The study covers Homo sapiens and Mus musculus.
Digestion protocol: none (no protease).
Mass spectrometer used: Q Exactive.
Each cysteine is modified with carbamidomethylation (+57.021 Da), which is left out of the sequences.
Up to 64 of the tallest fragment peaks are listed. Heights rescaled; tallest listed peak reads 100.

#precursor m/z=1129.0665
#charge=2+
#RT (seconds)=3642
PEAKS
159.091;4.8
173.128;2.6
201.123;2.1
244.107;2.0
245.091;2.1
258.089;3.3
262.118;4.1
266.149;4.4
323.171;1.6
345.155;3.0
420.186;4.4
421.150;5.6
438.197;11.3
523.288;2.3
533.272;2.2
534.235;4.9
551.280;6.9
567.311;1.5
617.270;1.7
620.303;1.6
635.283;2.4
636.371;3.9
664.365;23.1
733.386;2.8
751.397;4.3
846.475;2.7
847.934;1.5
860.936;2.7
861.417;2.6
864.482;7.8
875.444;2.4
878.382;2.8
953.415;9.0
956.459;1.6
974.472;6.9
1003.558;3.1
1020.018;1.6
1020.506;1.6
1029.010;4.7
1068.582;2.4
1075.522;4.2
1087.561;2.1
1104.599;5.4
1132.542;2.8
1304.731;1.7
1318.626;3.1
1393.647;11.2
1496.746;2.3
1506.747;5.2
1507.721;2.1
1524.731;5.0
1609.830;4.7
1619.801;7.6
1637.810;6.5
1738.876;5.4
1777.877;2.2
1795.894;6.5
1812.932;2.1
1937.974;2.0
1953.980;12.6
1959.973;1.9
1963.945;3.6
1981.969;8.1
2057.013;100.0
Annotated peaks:
  159.091 imm W
  173.128 a2
  201.123 b2
  244.107 y2-18
  258.089 PC internal
  262.118 y2
  266.149 PPA internal
  323.171 PPAG internal
  345.155 TGW internal
  420.186 y4
  421.150 PCY internal
  438.197 PPAGD internal
  523.288 b6
  533.272 y5
  534.235 PCYI internal
  551.280 PPAGDI internal
  567.311 PAGDIL internal
  620.303 b7-18
  635.283 PCYIT internal
  733.386 b8-18
  751.397 b8
  846.475 b9-18
  864.482 b9
  953.415 y8
  1020.018 y19-18^2+
  1020.506 y19-17^2+
  1029.010 y19^2+
  1304.731 b13
  1393.647 y12
  1506.747 y13
  1959.973 y18
  2057.013 y19
Candidate peptides:
1. SLPPAGDILPNKTPCYITGWG | secure
Modified residues: only the fixed ones
Molecular formula: C103H157N25O30S
Theoretical neutral mass: 2256.1249 Da
Precursor error: -2.9 ppm
Share of listed intensity explained: 61%
Backbone bonds with an ion: 9 of 20
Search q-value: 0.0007
Observed mass: 2256.118 Da